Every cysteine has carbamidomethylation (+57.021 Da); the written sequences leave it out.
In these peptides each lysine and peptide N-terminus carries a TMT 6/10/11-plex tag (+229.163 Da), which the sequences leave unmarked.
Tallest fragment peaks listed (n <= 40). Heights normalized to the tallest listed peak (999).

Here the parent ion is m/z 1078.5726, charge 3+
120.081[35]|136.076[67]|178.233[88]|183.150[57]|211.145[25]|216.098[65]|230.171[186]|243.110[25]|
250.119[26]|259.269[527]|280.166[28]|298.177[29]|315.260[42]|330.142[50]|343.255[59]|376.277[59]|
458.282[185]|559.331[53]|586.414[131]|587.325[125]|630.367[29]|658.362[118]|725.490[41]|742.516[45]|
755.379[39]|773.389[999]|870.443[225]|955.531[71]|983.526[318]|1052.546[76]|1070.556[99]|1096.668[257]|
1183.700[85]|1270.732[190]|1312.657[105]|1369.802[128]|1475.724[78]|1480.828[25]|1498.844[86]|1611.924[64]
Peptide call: LDEADPISQNYFLEVSSPGAERPLK
Probability: 0.99
Modified residues: only the fixed ones | Theoretical neutral mass: 3232.7022 Da | Error: -1.9 ppm | Organism: Bacillus subtilis | Observed mass: 3232.696 Da | Order not shown by the fragments: Q9-N10, P18-E21, P23-L24
Peaks accounted for: {"y1": 376.277, "y3": 586.414, "y4": 742.516, "y8": 1096.668, "y9": 1183.700, "y10": 1270.732, "y11": 1369.802, "y12": 1498.844, "y13": 1611.924, "b1": 343.255, "b2": 458.282, "b3": 587.325, "b4": 658.362, "b5": 773.389, "b6": 870.443, "b7": 983.526, "b8": 1070.556, "b10": 1312.657, "b11": 1475.724, "y4-17": 725.490, "y12-18": 1480.828, "b5-18": 755.379, "b8-18": 1052.546, "a1": 315.260, "a3": 559.331, "a4": 630.367, "a7": 955.531, "PI-28 internal": 183.150, "PI internal": 211.145, "SQ internal": 216.098, "QN internal": 243.110, "PIS-18 internal": 280.166, "PIS internal": 298.177, "SQN internal": 330.142, "imm. F": 120.081, "imm. Y": 136.076, "tag ion": 230.171}

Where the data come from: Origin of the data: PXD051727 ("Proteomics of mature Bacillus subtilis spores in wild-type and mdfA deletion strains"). The analysed material came from Bacillus subtilis PY79. The study asks how metabolic differentiation during sporulation, which depends on the mdfA (yjbA) gene, affects the proteome of mature Bacillus subtilis spores. Wild-type and mdfA deletion spores were labelled with two TMT10plex tags (129C and 130N), combined, and split into eight high-pH reversed-phase fractions. Sample conditions: strain: PY79; material: mature spores; extract: high pH reversed-phase peptide fraction; fraction: 4. Digestion: trypsin. Instrument | Orbitrap Fusion.